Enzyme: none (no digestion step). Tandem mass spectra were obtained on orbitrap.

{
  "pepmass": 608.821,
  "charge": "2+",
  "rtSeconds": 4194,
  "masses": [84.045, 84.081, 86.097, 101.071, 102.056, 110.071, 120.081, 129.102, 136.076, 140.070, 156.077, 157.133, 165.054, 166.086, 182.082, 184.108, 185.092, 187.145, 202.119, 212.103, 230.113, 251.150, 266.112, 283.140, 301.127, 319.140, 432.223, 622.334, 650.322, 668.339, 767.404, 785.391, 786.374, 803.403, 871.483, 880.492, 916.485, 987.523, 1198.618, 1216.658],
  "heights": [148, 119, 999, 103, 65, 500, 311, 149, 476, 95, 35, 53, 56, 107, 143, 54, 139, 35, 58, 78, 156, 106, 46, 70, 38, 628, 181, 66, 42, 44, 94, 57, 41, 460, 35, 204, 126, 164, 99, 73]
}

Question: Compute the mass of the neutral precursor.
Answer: 1215.627 Da, where the mass equals 2 times (m/z − 1.00728).

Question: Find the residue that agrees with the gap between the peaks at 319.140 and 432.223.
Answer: That is a gap of 113.083, so it matches leucine or isoleucine (L/I) (residue mass 113.084).

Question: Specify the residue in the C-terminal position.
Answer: Tyrosine (Y)

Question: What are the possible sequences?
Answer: QTALGNTVLHY
P(correct): 99%

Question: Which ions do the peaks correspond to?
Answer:
86.097: immonium L/I
319.140: y2
110.071: immonium H
136.076: immonium Y
803.403: y7
880.492: b9-H2O
432.223: y3
987.523: y9
230.113: b2
84.045: immonium Q-NH3
182.082: y1
916.485: y8
251.150: int LH
101.071: a1
767.404: b8-H2O
212.103: b2-H2O
283.140: b3-H2O
202.119: a2
785.391: y7-H2O
668.339: b7-H2O
786.374: y7-NH3
301.127: y2-H2O

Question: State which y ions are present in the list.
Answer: y1, y2, y3, y7, y8 and y9.

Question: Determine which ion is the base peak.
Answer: m/z 86.097 represents immonium L/I, namely the immonium ion of leucine or isoleucine.

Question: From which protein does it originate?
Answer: Arf-GAP with SH3 domain, ANK repeat and PH domain-containing protein 1 (ASAP1, Q9ULH1), residues 633 to 643.